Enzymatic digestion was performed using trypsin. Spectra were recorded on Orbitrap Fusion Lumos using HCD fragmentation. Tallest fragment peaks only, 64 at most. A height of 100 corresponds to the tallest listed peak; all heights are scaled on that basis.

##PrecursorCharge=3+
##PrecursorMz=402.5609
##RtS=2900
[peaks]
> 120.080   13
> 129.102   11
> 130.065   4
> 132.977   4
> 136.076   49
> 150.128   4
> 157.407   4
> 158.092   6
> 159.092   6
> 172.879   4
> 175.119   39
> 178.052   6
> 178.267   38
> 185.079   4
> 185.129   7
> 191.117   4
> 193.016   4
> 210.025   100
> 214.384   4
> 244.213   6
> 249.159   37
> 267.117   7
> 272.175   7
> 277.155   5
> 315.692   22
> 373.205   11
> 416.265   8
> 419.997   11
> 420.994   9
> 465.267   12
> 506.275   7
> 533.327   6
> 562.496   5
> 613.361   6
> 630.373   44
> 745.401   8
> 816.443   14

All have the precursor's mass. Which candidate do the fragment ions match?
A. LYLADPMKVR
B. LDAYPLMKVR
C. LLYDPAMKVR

Choice A (LYLADPMKVR). How many b and y ions does each candidate match? 9 for A, 2 for B and 3 for C.

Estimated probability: 0.99
Labelled peaks: [(136.076, "imm(Y)"), (158.092, "y1-NH3"), (175.119, "y1"), (185.129, "internal LA"), (249.159, "a2"), (277.155, "b2"), (315.692, "y5^2"), (373.205, "y6^2"), (465.267, "y8^2"), (533.327, "y4"), (630.373, "y5"), (745.401, "y6"), (816.443, "y7")]